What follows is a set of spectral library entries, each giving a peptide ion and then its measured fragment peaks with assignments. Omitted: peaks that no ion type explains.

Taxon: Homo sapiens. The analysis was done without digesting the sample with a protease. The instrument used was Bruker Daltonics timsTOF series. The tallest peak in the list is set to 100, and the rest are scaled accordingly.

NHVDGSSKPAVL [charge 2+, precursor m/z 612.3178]
351.178	15	b3
399.257	16	y4
538.254	12	b11-NH3++
697.282	21	b7
758.436	31	y8
825.376	13	b8
873.461	22	y9
954.519	15	y10-H2O
972.526	36	y10
993.476	19	b10
1064.549	15	a11
1092.523	46	b11
1109.607	100	y11
Assignment confidence: confident, 99%

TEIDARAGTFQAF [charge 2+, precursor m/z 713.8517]
231.094	10	b2
622.313	10	b12-H2O++
686.343	11	b6
757.374	13	b7
814.399	19	b8
879.424	12	y8-H2O
897.445	25	y8
915.447	45	b9
968.480	29	y9
1034.513	13	a10
1062.513	96	b10
1083.518	26	y10
1162.583	10	a11
1190.576	100	b11
1196.600	50	y11
1261.612	35	b12
Assignment confidence: confident, 99%

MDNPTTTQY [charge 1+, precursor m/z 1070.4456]
313.149	17	internal NPT
361.110	30	b3
411.179	17	y3
458.167	26	b4
559.210	28	b5
642.247	58	b6-H2O
660.262	38	b6
692.302	14	y6-H2O
710.333	100	y6
743.295	64	b7-H2O
761.318	30	b7
824.377	25	y7
871.349	46	b8-H2O
889.375	48	b8
1053.425	20	p-NH3
Assignment confidence: confident, 99%